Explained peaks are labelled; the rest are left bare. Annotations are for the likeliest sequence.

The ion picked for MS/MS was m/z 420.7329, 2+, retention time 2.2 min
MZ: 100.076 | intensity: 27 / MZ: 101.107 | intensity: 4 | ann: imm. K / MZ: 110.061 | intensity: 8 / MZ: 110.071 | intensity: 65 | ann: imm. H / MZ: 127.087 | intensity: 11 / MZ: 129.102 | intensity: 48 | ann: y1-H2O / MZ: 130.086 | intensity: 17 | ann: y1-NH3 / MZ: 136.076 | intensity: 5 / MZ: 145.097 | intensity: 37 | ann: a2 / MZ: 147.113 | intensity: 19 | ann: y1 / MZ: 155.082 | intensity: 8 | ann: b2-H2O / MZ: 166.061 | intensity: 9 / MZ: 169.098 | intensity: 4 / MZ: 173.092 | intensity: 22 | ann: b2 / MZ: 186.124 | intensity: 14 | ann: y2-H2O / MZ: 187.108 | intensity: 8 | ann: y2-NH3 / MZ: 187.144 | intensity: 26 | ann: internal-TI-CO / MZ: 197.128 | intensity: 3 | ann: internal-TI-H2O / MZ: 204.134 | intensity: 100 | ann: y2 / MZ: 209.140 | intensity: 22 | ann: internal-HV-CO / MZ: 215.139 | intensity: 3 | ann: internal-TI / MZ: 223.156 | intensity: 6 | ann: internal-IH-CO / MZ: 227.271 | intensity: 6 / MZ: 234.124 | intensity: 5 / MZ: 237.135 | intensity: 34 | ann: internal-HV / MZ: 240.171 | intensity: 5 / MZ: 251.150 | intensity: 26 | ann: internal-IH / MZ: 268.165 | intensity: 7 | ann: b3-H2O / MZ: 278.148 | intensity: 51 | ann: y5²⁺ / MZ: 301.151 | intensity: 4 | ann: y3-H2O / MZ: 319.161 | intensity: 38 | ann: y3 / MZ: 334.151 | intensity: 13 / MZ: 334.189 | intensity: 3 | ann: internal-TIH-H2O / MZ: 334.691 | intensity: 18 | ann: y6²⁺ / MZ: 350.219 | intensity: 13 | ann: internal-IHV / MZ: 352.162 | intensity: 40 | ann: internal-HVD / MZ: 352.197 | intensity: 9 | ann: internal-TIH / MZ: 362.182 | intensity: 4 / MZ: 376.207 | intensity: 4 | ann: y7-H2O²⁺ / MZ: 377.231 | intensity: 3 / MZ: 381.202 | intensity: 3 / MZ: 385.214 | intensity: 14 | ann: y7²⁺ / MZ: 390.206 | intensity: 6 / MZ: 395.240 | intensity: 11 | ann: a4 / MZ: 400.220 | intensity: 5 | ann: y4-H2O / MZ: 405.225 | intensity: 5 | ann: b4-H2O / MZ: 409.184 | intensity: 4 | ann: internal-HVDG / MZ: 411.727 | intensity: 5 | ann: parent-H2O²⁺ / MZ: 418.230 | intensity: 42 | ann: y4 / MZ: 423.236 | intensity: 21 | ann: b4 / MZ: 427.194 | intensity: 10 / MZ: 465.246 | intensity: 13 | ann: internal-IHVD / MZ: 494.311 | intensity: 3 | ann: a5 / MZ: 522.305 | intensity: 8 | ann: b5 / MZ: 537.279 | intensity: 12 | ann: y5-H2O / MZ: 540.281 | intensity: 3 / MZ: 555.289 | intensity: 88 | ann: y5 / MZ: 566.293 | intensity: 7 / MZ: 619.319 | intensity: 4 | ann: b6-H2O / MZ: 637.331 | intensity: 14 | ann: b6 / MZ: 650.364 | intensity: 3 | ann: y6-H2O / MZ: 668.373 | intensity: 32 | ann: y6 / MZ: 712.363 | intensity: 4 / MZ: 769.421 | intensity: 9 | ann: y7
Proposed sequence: ATIHVDGK
Confidence: secure
PTMs: none
Intensity explained: 88%
Bonds covered: 7 of 7
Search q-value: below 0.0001
Neutral mass: 839.451 Da
Residues the ladder does not order: none

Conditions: Digestion enzyme: trypsin. Acquired with HCD fragmentation.